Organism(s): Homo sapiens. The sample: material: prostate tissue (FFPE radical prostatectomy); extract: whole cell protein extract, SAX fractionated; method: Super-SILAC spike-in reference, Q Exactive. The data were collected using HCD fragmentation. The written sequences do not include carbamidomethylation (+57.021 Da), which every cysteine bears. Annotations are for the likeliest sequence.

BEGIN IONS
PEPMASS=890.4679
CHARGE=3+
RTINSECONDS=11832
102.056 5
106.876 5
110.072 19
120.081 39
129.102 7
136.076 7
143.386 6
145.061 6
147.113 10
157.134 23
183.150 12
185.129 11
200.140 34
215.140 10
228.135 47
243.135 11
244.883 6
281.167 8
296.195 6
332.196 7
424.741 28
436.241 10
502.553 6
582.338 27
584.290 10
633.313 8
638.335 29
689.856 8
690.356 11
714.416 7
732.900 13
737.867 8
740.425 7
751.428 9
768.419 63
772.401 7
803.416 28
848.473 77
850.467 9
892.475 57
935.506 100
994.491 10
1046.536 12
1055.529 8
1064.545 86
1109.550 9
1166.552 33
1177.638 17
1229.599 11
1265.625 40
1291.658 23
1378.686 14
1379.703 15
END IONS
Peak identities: 935.506 y9 | 1064.545 y10 | 848.473 y8 | 768.419 b6 | 228.135 int. LN | 1265.625 b11 | 120.081 immonium F | 200.140 int. LN-CO | 1166.552 b10 | 638.335 y6 | 424.741 y8 2+ | 803.416 b14 2+ | 582.338 b5 | 1291.658 y12 | 157.134 a2 | 110.072 immonium H | 1177.638 y11 | 1046.536 y10-H2O | 243.135 int. LE | 690.356 b12 2+ isotope | 185.129 b2 | 436.241 y4 | 215.140 int. IT | 147.113 y1 | 1109.550 b9 | 751.428 y7 | 689.856 b12 2+ | 633.313 b11 2+ | 737.867 b13-H2O 2+ | 740.425 a6 | 772.401 y15-NH3 2+ | 129.102 y1-H2O | 332.196 b3 | 102.056 immonium E
Candidate: AIFLHWPEN(+0.98)GVLNLESPITTSTTK [near certain]
Monoisotopic mass: 2668.3748 Da
Intensity explained: 80%
Cleavages seen: 16 of 23
Residues the ladder does not order: A1-I2, L4-H5, P7-N9, S21-T23